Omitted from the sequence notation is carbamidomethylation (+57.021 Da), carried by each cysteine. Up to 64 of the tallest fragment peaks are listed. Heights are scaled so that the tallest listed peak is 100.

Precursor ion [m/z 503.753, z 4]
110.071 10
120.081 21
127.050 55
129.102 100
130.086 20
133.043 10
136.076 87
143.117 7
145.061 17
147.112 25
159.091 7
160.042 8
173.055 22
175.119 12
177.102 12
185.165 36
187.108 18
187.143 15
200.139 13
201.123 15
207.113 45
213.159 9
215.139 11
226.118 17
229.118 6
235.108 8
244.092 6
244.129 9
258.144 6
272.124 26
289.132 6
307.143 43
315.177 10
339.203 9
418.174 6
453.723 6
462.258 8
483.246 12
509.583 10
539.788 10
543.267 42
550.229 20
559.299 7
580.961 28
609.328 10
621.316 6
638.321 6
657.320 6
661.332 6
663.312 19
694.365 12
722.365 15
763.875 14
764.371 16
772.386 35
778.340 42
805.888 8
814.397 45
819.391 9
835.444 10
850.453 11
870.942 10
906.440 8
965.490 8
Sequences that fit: {"GDVLTGRPFYKDINECK": "99%"}
Modified residues: only the fixed ones; Molecular formula: C88H138N24O28S; Bond coverage: 10 of 16; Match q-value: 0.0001; Protein match: Fibrillin-2 (FBN2, P35556); Position in protein: 1062-1078; Organism: Homo sapiens; Observed mass: 2010.983 Da; Order taken from the database: G1-D2, G6-Y10, N14-E15
Peaks accounted for:
110.071 10 unknown
120.081 21 imm F
127.050 55 unknown
129.102 100 y1-H2O
130.086 20 y1-NH3
133.043 10 imm C(cam)
136.076 87 imm Y
143.117 7 unknown
145.061 17 a2
147.112 25 y1
159.091 7 unknown
160.042 8 unknown
173.055 22 b2
175.119 12 unknown
177.102 12 unknown
185.165 36 int(VL-CO)
187.108 18 unknown
187.143 15 int(LT-CO)
200.139 13 unknown
201.123 15 int(DI-CO)
207.113 45 unknown
213.159 9 int(VL)
215.139 11 int(LT)
226.118 17 unknown
229.118 6 int(DI)
235.108 8 unknown
244.092 6 int(NE)
244.129 9 a3
258.144 6 unknown
272.124 26 b3
289.132 6 y2-H2O
307.143 43 y2
315.177 10 int(TGR)
339.203 9 unknown
418.174 6 y3-H2O
453.723 6 y7++
462.258 8 unknown
483.246 12 unknown
509.583 10 y12+++
539.788 10 unknown
543.267 42 unknown
550.229 20 y4
559.299 7 unknown
580.961 28 y14+++
609.328 10 unknown
621.316 6 unknown
638.321 6 unknown
657.320 6 unknown
661.332 6 unknown
663.312 19 y5
694.365 12 unknown
722.365 15 unknown
763.875 14 y12++
764.371 16 y12++ isotope
772.386 35 unknown
778.340 42 y6
805.888 8 y13-NH3++
814.397 45 y13++
819.391 9 unknown
835.444 10 unknown
850.453 11 unknown
870.942 10 y14++
906.440 8 y7
965.490 8 unknown

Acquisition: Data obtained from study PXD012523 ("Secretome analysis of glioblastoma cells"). Source organism: Homo sapiens. Digest: trypsin. Spectra were acquired by HCD fragmentation; the instrument was Q Exactive.